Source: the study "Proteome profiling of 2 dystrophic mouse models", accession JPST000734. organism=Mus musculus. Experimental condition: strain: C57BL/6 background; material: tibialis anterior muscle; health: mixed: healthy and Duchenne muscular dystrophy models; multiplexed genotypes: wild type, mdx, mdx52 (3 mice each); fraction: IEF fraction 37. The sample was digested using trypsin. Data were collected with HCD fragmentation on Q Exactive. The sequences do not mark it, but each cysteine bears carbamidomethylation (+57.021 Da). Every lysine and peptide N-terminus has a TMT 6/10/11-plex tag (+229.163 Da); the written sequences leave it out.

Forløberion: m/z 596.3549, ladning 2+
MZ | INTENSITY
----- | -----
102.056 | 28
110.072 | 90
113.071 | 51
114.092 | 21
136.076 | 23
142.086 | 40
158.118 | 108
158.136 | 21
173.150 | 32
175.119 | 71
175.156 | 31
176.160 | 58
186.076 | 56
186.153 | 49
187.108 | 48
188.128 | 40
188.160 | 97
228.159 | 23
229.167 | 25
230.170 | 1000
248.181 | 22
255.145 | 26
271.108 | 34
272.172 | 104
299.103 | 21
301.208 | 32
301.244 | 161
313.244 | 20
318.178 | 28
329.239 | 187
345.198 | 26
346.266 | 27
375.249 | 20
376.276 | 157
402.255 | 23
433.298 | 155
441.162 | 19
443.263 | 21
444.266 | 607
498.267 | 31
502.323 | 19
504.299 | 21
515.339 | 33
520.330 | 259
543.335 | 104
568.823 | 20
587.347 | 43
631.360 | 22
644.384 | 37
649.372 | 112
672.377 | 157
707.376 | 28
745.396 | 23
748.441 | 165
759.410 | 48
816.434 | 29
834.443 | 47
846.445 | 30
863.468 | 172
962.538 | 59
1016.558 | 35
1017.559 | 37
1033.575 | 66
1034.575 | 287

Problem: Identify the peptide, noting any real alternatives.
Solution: VDVESGK (high, 99%)

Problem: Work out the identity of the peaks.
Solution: 102.056 -> immonium E | 230.170 -> whole tag | 301.244 -> a1 | 329.239 -> b1 | 376.276 -> y1 | 433.298 -> y2 | 444.266 -> b2 | 502.323 -> y3-H2O | 515.339 -> a3 | 520.330 -> y3 | 543.335 -> b3 | 587.347 -> prec-H2O++ | 631.360 -> y4-H2O | 644.384 -> a4 | 649.372 -> y4 | 672.377 -> b4 | 748.441 -> y5 | 759.410 -> b5 | 816.434 -> b6 | 846.445 -> y6-NH3 | 863.468 -> y6